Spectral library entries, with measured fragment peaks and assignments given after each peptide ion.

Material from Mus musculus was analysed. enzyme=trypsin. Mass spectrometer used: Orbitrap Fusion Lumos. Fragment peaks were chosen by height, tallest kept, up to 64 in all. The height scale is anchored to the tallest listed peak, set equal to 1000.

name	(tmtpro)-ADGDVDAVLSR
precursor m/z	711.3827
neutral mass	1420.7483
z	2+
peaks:
[1295.638] 62
[1266.773] 31
[1266.636] 1000
[1264.621] 60
[1263.775] 25
[1261.743] 25
[1261.616] 105
[1260.761] 24
[1260.609] 27
[1249.610] 186
[1248.626] 71
[1247.619] 20
[1244.591] 17
[1207.378] 20
[1192.589] 67
[1160.601] 20 [b9]
[1118.543] 18
[1046.503] 46 [y10]
[971.591] 21
[948.458] 115 [b7]
[931.482] 293 [y9]
[877.419] 199 [b6]
[858.510] 22
[820.524] 22
[762.391] 21 [b5]
[759.434] 234 [y7]
[722.393] 20
[693.437] 46
[679.871] 29
[663.325] 128 [b4]
[660.367] 32 [y6]
[611.554] 17
[602.290] 57
[564.402] 19
[545.339] 542 [y5]
[491.277] 70 [b2]
[451.318] 104
[439.215] 19
[434.258] 18
[419.257] 19
[418.297] 23
[404.283] 37
[396.252] 112
[393.254] 33
[388.286] 30
[376.287] 35
[375.233] 38 [y3]
[358.208] 52 [y3-NH3]
[348.255] 26 [a1]
[323.224] 62
[321.209] 198
[305.213] 89 [cleaved tag]
[286.139] 24 [internal-VDA]
[262.150] 44 [y2]
[245.123] 45 [y2-NH3]
[233.179] 43
[230.169] 118
[208.291] 17
[201.123] 27 [internal-LS]
[178.300] 18
[175.118] 139 [y1]
[158.092] 29 [y1-NH3]
[112.087] 18 [imm(R-NH3)]
[110.072] 63
Probability correct: 99%